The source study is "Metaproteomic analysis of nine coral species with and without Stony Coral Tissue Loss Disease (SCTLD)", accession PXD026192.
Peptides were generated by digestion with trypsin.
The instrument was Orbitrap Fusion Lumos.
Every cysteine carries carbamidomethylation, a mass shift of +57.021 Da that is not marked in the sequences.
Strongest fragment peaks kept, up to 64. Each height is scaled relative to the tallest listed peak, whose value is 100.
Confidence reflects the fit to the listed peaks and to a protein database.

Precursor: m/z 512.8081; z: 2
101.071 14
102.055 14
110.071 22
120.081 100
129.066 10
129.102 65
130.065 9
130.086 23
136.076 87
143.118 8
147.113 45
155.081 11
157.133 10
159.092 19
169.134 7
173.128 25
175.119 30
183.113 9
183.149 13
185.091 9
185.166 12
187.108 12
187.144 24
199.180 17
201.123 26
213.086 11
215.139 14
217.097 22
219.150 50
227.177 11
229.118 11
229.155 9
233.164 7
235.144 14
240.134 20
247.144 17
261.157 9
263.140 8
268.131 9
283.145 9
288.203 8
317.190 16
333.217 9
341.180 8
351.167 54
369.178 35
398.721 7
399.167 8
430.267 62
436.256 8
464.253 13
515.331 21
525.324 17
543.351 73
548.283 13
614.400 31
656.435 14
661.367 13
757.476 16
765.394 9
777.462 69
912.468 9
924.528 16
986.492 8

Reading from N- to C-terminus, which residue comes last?
K (lysine).

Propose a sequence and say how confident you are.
{"[-17.0265]-QGVTILPSVK": 0.99}

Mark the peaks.
Q immonium at 101.071 | y1-H2O at 129.102 | y1-NH3 at 130.086 | y1 at 147.113 | y2-NH3 at 229.155 | a3 at 240.134 | b3 at 268.131 | y3 at 333.217 | a4 at 341.180 | b4-H2O at 351.167 | b4 at 369.178 | y4 at 430.267 | b5-H2O at 464.253 | y5 at 543.351 | y6 at 656.435 | y7 at 757.476

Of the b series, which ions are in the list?
b3 and b4.

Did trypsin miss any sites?
Zero missed sites.